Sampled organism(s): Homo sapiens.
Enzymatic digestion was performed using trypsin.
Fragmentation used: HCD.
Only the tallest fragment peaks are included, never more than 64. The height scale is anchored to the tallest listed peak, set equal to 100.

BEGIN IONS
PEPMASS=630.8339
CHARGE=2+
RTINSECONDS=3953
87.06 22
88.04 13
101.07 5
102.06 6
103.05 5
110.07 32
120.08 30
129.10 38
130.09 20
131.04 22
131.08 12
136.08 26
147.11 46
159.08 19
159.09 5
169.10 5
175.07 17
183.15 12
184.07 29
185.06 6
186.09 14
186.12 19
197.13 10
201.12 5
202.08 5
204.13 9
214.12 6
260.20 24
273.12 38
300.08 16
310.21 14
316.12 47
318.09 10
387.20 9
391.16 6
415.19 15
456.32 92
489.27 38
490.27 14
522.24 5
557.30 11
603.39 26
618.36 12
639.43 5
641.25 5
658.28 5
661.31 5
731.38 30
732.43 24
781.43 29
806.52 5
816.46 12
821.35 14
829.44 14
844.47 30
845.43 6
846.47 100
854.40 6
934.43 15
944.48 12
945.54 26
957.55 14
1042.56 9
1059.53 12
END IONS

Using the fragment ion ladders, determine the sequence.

Precursor m/z 630.8339, charge 2+, neutral mass 1259.653 Da.

From the C-terminus, the y series, with water plus one proton (19.018) as its origin:
y1 147.11: +128.09 = K
y2 260.20: +113.09 = L/I
y4 456.32: +196.12 = a gap, perhaps P + V
y5 603.39: +147.07 = F
y6 732.43: +129.04 = E
y7 846.47: +114.04 = N
y8 945.54: +99.07 = V
The last y ion falls 315.12 short of MH+, which corresponds to a gap, perhaps E + W

Take a proton (1.007) as the start and read the b series from the N-terminus:
b1 131.04: +130.03 = S with the terminal +43.01
b2 202.08: +71.04 = A
b3 316.12: +114.04 = N
b4 415.19: +99.07 = V
b6 658.28: +243.09 = a gap, perhaps D + Q, or E + N, or G + W

Together the steps give [+43.0058]-SANVNEF[196.12 Da]LK, with each open stretch written as its mass. L = Leu or Ile.

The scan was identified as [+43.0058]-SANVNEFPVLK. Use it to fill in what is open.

196.12 Da is PV, whose residues add up to 196.121.
Total: 1259.651 Da calculated, 1259.653 Da from the precursor.

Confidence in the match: 0.99
Interpreted peaks:
87.06  Imm-N
102.06  Imm-E
103.05  a1
120.08  Imm-F
129.10  y1-H2O
130.09  y1-NH3
131.04  b1
147.11  y1
184.07  b2-H2O
186.09  internal-AN
186.12  internal-NV-CO
197.13  internal-PV
202.08  b2
214.12  internal-NV
260.20  y2
310.21  internal-PVL
316.12  b3
387.20  a4
391.16  internal-NEF
415.19  b4
456.32  y4
557.30  y10-NH3++
603.39  y5
641.25  b6-NH3
658.28  b6
732.43  y6
829.44  y7-NH3
846.47  y7
945.54  y8
1042.56  y9-NH3